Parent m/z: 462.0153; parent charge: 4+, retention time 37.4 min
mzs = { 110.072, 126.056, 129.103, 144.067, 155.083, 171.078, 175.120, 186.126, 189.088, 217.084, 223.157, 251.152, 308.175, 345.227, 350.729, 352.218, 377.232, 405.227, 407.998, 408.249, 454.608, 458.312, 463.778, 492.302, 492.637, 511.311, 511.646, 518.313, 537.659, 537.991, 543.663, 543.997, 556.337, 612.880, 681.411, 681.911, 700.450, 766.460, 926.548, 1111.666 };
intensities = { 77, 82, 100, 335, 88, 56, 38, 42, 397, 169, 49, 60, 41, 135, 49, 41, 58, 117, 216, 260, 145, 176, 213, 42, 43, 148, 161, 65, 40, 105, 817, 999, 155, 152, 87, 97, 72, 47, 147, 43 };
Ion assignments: [(543.997, "y_15+++ iso1"), (543.663, "y_15+++"), (189.088, "a_2"), (408.249, "y_15++++ iso1"), (407.998, "y_15++++"), (463.778, "y_8++"), (458.312, "y_4"), (217.084, "b_2"), (511.646, "y_14+++ iso1"), (556.337, "y_10++"), (612.880, "y_11++"), (511.311, "y_14+++"), (926.548, "y_8"), (454.608, "y_12+++"), (345.227, "y_3"), (405.227, "PGLH internal"), (681.911, "y_12++ iso1"), (155.083, "PG internal"), (681.411, "y_12++"), (110.072, "imm H"), (700.450, "y_6"), (518.313, "PGLHI internal"), (251.152, "LH internal"), (350.729, "y_6++"), (223.157, "LH-CO internal"), (766.460, "y_14++"), (1111.666, "y_10"), (492.637, "y_13+++ iso1"), (492.302, "y_13+++"), (186.126, "GK internal"), (308.175, "GLH internal"), (352.218, "y_9+++"), (175.120, "y_1")]
First choice: DTPGLHIGKPENKLGLR
Confidence: almost certain, 99%
Modifications: none; Chemical formula: C81H137N25O24; Precursor error: +2.8 ppm; Matched intensity: 87%; Source protein: Short/branched chain specific acyl-CoA dehydrogenase, mitochondrial (ACADSB, P45954); Residues the ladder does not order: D1-T2, P10-E11, N12-K13, G15-L16

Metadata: The sample was prepared from Homo sapiens. The protein sample was treated with trypsin for digestion. MS/MS fragmentation: HCD.